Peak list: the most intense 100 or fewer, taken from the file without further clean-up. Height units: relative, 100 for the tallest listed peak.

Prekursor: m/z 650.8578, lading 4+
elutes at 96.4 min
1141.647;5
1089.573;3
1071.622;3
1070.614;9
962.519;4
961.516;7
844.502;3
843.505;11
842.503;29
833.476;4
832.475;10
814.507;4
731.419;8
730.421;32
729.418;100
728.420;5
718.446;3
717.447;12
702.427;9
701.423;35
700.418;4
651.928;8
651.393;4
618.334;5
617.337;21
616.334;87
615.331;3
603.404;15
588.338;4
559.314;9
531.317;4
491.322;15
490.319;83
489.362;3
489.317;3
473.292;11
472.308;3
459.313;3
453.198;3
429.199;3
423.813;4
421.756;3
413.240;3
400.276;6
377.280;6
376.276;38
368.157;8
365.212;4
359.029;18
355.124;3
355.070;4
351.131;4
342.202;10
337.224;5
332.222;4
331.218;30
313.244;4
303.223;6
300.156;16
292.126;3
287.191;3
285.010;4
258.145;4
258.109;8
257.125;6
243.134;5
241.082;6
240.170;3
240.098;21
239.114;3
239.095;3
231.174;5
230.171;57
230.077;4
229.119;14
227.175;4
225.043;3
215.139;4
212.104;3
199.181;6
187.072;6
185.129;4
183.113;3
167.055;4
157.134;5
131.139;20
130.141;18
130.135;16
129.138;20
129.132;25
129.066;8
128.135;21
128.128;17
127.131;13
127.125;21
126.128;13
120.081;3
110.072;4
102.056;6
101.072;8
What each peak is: 101.072 -> immonium Q, 102.056 -> immonium E, 126.128 -> reporter ion, 127.125 -> reporter ion, 127.131 -> reporter ion, 128.128 -> reporter ion, 128.135 -> reporter ion, 129.132 -> reporter ion, 129.138 -> reporter ion, 130.135 -> reporter ion, 130.141 -> reporter ion, 131.139 -> reporter ion, 157.134 -> AL-CO internal, 185.129 -> AL internal, 187.072 -> DA internal, 199.181 -> II-CO internal, 215.139 -> LE-CO internal, 227.175 -> II internal, 229.119 -> LD internal, 230.077 -> DN internal, 230.171 -> whole tag, 231.174 -> whole tag isotope, 240.098 -> EQ-H2O internal, 243.134 -> LE internal, 257.125 -> QQ internal, 258.109 -> EQ internal, 300.156 -> LDA internal, 303.223 -> a1, 331.218 -> b1, 332.222 -> b1 isotope, 342.202 -> ILD internal, 376.276 -> y1, 377.280 -> y1 isotope, 400.276 -> a2, 413.240 -> ILDA internal, 429.199 -> DALE internal, 472.308 -> y2-H2O, 473.292 -> y2-NH3, 490.319 -> y2, 491.322 -> y2 isotope, 531.317 -> a3, 559.314 -> b3, 588.338 -> a4, 603.404 -> y3, 616.334 -> b4, 617.337 -> b4 isotope, 700.418 -> y4-NH3, 701.423 -> a5, 702.427 -> a5 isotope, 717.447 -> y4, 718.446 -> y4 isotope, 729.418 -> b5, 730.421 -> b5 isotope, 731.419 -> b5 2nd isotope, 814.507 -> a6, 832.475 -> y5, 833.476 -> y5 isotope, 842.503 -> b6, 843.505 -> b6 isotope, 844.502 -> b6 2nd isotope, 961.516 -> y6, 962.519 -> y6 isotope, 1070.614 -> b8, 1071.622 -> b8 isotope, 1089.573 -> y7, 1141.647 -> b9
Shortlist:
  (+229.16)-TPMGIILDALEQQEDNINK(+229.16), 99%
Explained intensity: 87%
Backbone bonds with an ion: 14 of 18
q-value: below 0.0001
Source protein: PRA1 family protein 3 (Arl6ip5, Q8R5J9)
Species: Mus musculus
Precursor neutral mass: 2599.402 Da

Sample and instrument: The sample originates from Mus musculus. Gastrocnemius or tibialis anterior lysed in SDC, trypsin digested, TMT 10-plex labeled, high-pH fractionated into 12 fractions; nanoLC (EASY-nLC 1000, C18, 90 min gradient) on Q Exactive HF, HCD. Experimental condition: material: skeletal muscle. Proteins were proteolysed with trypsin. The experiment used Q Exactive HF as its mass spectrometer.